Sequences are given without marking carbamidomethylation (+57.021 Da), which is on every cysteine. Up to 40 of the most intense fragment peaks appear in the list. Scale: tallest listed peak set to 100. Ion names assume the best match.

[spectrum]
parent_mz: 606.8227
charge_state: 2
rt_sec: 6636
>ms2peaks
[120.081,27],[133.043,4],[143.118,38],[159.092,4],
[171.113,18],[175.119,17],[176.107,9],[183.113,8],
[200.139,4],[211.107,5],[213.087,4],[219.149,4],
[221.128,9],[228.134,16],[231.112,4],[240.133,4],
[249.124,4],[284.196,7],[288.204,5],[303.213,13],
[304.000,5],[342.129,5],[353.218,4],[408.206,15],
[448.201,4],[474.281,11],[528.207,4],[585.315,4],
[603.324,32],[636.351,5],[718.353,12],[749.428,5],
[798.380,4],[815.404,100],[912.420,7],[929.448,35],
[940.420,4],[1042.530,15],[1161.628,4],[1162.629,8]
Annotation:
a2: 143.118
immonium W: 159.092
b2: 171.113
y1: 175.119
internal LN-CO: 200.139
internal PD: 213.087
internal LN: 228.134
b3: 284.196
y2: 288.204
internal PDE: 342.129
y6^2+: 408.206
y3: 474.281
internal PDEW: 528.207
y4-H2O: 585.315
y4: 603.324
y5: 718.353
y6-NH3: 798.380
y6: 815.404
y7-NH3: 912.420
y7: 929.448
y8: 1042.530
Peptide candidates:
- GILNPDEWIR, probability 0.99
Calculated monoisotopic mass: 1211.6299 Da
Cleavages seen: 8 of 9
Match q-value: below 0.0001
Source protein: Periplasmic protein (HCBAA847_2262, A0AAI8QHX2)
Residues: 266-275
Stretches of unproven order: G1-I2

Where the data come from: Material from Helicobacter cinaedi CCUG 18818 = ATCC BAA-847 was analysed. Sample details: strain: ATCC BAA-847. The proteins were cleaved with trypsin. The instrument used was Q Exactive HF.